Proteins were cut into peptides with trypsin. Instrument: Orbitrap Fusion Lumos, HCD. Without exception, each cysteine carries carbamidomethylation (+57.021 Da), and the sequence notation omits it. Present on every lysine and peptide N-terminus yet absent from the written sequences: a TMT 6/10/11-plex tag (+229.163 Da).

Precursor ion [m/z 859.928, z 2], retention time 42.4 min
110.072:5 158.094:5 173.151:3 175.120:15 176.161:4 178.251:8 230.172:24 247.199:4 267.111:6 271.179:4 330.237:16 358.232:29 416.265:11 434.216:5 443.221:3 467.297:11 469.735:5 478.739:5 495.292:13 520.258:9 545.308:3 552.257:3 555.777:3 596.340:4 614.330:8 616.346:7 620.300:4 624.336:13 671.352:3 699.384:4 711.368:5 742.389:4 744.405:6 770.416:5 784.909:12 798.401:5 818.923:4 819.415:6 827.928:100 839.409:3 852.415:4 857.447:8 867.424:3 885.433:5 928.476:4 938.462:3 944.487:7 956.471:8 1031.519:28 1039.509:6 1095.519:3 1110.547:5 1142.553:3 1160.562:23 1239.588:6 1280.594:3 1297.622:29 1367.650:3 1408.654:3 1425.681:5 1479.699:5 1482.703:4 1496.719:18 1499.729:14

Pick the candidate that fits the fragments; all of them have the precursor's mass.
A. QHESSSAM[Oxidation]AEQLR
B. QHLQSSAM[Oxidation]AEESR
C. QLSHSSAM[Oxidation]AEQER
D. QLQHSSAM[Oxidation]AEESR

Answer: A
Match counts for b and y ions: 15 for A, 3 for B, 2 for C and 2 for D.

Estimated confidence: confident
Peak labels: 827.928 -> p-CH4SO²⁺ | 358.232 -> b1 | 1297.622 -> y12-CH4SO | 1031.519 -> y10-CH4SO | 230.172 -> intact tag | 1160.562 -> y11-CH4SO | 330.237 -> a1 | 175.120 -> y1 | 495.292 -> b2 | 624.336 -> b3 | 416.265 -> y3 | 467.297 -> a2 | 956.471 -> b7 | 616.346 -> y5 | 944.487 -> y9-CH4SO | 1239.588 -> b10-CH4SO | 1039.509 -> b8-CH4SO | 110.072 -> H immonium | 469.735 -> b7-H2O²⁺ | 798.401 -> b5 | 158.094 -> y1-NH3 | 885.433 -> b6 | 711.368 -> b4 | 1110.547 -> b9-CH4SO | 478.739 -> b7²⁺ | 770.416 -> y7-CH4SO | 434.216 -> b6-H2O²⁺ | 699.384 -> y6-CH4SO | 596.340 -> a3 | 928.476 -> a7 | 271.179 -> y2-NH3 | 545.308 -> y4 | 1367.650 -> b11-CH4SO | 867.424 -> b6-H2O | 938.462 -> b7-H2O | 552.257 -> b8²⁺ | 1095.519 -> y10 | 443.221 -> b6²⁺